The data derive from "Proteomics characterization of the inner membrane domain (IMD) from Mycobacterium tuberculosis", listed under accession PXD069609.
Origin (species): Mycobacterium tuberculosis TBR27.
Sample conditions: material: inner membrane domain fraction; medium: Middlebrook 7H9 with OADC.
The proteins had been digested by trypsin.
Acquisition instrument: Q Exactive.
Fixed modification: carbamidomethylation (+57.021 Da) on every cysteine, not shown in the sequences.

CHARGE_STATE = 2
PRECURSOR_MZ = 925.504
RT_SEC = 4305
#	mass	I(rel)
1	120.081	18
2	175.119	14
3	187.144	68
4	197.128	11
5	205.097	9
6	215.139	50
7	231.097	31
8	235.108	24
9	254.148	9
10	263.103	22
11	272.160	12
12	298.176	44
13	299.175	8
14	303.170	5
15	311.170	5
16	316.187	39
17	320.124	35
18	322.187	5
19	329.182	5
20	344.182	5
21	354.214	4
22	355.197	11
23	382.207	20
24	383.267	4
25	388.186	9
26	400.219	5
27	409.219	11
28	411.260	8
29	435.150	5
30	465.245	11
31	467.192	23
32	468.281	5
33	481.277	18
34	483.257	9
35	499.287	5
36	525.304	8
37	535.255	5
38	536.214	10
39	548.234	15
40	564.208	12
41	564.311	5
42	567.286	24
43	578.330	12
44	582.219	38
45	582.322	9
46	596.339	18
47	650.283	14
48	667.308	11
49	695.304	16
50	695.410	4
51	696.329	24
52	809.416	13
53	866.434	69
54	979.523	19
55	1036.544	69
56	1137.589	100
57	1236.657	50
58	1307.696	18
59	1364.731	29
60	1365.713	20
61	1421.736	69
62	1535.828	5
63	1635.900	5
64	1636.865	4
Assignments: y1 at 175.119, y2 at 322.187, y3 at 409.219, y5 at 567.286, y6 at 696.329, y7 at 809.416, y8 at 866.434, y9 at 979.523, y10 at 1036.544, y11 at 1137.589, y12 at 1236.657, y13 at 1307.696, y14 at 1364.731, y15 at 1421.736, b2 at 215.139, b3 at 316.187, b2-H2O at 197.128, b3-H2O at 298.176, b4-H2O at 411.260, b5-H2O at 468.281, b6-H2O at 525.304, b7-H2O at 596.339, b8-H2O at 695.410, a2 at 187.144, internal SF at 235.108, internal TLG-H2O at 254.148, internal TLG at 272.160, internal LGGA at 299.175, internal TLGG at 329.182, F immonium at 120.081, y14 iso1 at 1365.713
Proposed peptide: TITLGGAVTGLGIESASFR (99%)
PTMs: none | Elemental formula: C81H136N22O27 | Share of listed intensity explained: 69% | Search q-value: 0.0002 | Neutral mass: 1848.993 Da | Order taken from the database: T1-I2, S15-A16